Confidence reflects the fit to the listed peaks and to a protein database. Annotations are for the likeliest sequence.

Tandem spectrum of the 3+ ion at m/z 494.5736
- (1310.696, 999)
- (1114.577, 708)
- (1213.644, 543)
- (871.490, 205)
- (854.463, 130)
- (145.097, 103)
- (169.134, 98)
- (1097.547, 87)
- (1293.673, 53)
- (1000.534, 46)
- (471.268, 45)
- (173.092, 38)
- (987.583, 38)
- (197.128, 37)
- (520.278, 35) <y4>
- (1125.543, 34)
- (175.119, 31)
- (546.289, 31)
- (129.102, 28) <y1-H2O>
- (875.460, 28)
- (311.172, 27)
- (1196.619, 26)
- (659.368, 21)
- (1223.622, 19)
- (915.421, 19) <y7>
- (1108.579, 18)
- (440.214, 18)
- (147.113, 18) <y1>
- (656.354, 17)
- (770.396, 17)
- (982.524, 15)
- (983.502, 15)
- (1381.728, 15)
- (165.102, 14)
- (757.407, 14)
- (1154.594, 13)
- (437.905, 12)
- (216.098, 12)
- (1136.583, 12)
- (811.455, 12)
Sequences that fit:
* FQYKEEHPFEK (confidence 90%)
PTMs: none | Calculated monoisotopic mass: 1480.6987 Da | Explained intensity: 3% | Bond coverage: 3 of 10 | Protein match: Gamma-aminobutyric acid receptor-associated protein (g.30049, A0A1B6GSU5) | Position in protein: 3-13 | Neutral mass: 1480.699 Da | Residues whose order the peaks leave open: F1-K4, E5-H7, P8-E10
Apparently also in the isolation window: TAPVNEPFRPQAR, 3+, precursor 494.93. Ions: b2 173.092, y1 175.119, y4 471.268, y7 871.490, y8 1000.534, y9 1114.577, y10 1213.644, y11 1310.696, y12 1381.728

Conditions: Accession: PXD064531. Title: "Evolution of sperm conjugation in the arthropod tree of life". The sample: organism: Cuerna striata; material: spermatostyles (pooled from several males); extract: SDS-PAGE gel slice, in-gel tryptic digest; fraction: gel slice 4. The peptides come from proteins digested with trypsin. Which instrument? Orbitrap Fusion Lumos.